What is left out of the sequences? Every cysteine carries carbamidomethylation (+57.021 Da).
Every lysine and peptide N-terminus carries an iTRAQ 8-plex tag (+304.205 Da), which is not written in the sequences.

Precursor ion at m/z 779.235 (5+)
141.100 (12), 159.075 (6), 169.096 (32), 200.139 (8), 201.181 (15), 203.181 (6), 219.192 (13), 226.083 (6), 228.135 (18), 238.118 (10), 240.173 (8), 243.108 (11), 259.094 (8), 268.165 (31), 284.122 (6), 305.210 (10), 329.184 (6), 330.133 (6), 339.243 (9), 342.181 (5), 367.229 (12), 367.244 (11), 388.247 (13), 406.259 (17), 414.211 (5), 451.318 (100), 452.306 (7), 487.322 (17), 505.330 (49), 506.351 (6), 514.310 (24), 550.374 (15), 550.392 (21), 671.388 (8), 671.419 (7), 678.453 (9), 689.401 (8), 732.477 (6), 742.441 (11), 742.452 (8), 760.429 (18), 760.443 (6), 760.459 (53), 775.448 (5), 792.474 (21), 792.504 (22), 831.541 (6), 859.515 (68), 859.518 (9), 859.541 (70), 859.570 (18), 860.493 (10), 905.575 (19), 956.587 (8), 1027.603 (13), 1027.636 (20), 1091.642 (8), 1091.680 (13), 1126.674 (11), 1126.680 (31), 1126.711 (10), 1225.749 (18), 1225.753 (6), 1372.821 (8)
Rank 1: TVPSAVPAVVFLSGGQSEEEATLNLN(deam)AINQVK
Conf.: 0.75
Lower-ranked matches: TVPSAVPAVVFLSGGQSEEEATLNLNAINQVK as its M+1 isotope, probability 0.15; TVPSAVPAVVFLSGGQSEEEATLN(deam)LNAINQVK, probability 0.05
Measured neutral mass: 3891.139 Da
Identified fragments for the leading candidate:
  451.318 y1
  505.330 b2
  268.165 int AVP
  1126.680 b9
  792.474 y4
  550.392 y2
  905.575 y5
  1225.749 b10
  406.259 b1
  487.322 b2-18
  1027.603 b8
  742.441 b5-18
  243.108 int GGQ
  859.518 b6
  678.453 y3
  1372.821 b11
  689.401 b4
  956.587 b7
  1091.642 y7
  329.184 int TLN
  330.133 int EEA
  760.443 b5
  342.181 int NQV
  775.448 y4-17

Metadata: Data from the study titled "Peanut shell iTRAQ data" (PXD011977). The sample is from Arachis hypogaea. Proteolysis: trypsin. The data come from TripleTOF 5600.